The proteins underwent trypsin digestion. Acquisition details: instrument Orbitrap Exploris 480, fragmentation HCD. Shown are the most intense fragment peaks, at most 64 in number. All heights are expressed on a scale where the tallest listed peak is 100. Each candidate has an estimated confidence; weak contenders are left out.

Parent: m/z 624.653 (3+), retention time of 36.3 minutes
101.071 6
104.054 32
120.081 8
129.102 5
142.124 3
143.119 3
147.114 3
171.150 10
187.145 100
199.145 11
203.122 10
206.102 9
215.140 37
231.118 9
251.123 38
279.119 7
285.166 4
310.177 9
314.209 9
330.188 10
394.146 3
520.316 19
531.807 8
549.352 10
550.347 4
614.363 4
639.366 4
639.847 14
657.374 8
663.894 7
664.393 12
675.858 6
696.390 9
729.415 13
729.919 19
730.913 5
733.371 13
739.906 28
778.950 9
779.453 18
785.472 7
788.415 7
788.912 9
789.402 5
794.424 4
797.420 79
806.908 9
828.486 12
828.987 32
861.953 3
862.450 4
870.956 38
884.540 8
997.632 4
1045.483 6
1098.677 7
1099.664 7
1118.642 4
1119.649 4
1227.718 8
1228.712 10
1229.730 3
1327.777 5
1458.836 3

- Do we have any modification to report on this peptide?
  No, none to report.

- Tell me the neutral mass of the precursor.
  1870.937 Da [(m/z − 1.00728) × 3].

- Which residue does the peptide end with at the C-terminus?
  K, lysine.

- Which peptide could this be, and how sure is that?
  MFDSLTDRLEDVFRK (very strong)

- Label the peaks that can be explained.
  797.420 y13 2+ | 251.123 a2 | 870.956 y14 2+ | 104.054 imm(M) | 739.906 y12 2+ | 639.847 y10 2+ | 549.352 y4 | 788.912 y13-NH3 2+ | 696.390 y11 2+ | 120.081 imm(F) | 531.807 y8 2+ | 279.119 b2 | 788.415 y13-H2O 2+ | 129.102 y1-H2O | 862.450 y14-H2O 2+ 13C | 861.953 y14-H2O 2+ | 147.114 y1 | 394.146 b3
Looks chimeric with: TIVVMVETLVKHPLYK (3+, m/z 624.04): 215.140 b2 | 310.177 y2 | 314.209 b3 | 520.316 y4 | 657.374 y5 | 785.472 y6 | 884.540 y7 | 997.632 y8 | 1098.677 y9 | 1227.718 y10